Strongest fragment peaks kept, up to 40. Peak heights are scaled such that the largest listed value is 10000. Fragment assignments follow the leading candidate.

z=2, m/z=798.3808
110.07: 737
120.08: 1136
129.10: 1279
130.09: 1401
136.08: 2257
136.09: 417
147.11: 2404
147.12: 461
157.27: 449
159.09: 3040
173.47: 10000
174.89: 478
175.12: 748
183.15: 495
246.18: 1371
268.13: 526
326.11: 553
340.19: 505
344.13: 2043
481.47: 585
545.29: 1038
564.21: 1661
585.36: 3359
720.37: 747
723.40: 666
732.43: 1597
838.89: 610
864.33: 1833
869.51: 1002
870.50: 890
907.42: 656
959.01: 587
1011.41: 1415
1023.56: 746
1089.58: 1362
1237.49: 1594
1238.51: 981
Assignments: 147.11 [y1 +K] | 246.18 [y2 +V] | 585.36 [y5 +PEL] | 732.43 [y6 +F] | 1089.58 [y9 +GYH] | 545.29 [y9++] | 344.13 [b2 +[+27.9949]-EW] | 564.21 [b4 +YG] | 864.33 [b6 +YH] | 1011.41 [b7 +F] | 1237.49 [b9 +PE] | 129.10 [y1-H2O] | 130.09 [y1-NH3] | 326.11 [b2-H2O] | 110.07 [imm H] | 120.08 [imm F] | 136.08 [imm Y] | 159.09 [imm W]
Putative IDs:
* [+27.9949]-EWYGYHFPELVK	strong, 90%
Modified residues: formylation on the N-terminus; Elemental formula: C79H102N16O20; Theoretical neutral mass: 1594.7456 Da; Mass error: +0.9 ppm; Intensity explained: 58%; Bond coverage: 8 of 11; Residues the ladder does not order: E1-W2, Y5-H6, P8-E9

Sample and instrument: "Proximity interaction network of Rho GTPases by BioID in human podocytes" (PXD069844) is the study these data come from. The sample is from Homo sapiens. Sample conditions: material: immortalized podocytes, streptavidin pulldown. For digestion, trypsin was used. The instrument used was Orbitrap Fusion.